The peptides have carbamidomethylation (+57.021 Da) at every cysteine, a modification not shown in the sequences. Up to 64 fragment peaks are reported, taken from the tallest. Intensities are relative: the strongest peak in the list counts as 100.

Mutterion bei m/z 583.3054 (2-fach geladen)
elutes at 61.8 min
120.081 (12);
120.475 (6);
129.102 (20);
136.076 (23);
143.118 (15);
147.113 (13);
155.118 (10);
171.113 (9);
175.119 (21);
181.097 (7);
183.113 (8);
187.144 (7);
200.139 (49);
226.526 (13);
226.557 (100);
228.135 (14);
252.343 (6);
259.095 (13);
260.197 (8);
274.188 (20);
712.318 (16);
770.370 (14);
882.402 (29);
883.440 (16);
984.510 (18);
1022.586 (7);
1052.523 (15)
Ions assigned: 175.119 -> y1 +R | 274.188 -> y2 +V | 712.318 -> y5 +CYD | 1052.523 -> y9 | 171.113 -> b2 +IG | 143.118 -> a2 | 228.135 -> internal GLG | 136.076 -> imm Y
Potential peptides:
- IGLGICYDVR: 99%
Modifications: only the fixed ones
Monoisotopic mass: 1164.5961 Da
Error: +0.1 ppm
Matched intensity: 27%
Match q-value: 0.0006
Residues the ladder does not order: L3-I5, C6-D8

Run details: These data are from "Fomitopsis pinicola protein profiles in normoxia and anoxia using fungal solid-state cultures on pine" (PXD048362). The sample analysed here came from Fomitopsis pinicola. Proteolysis: trypsin. Measurements were performed with Orbitrap Exploris 480 as the instrument.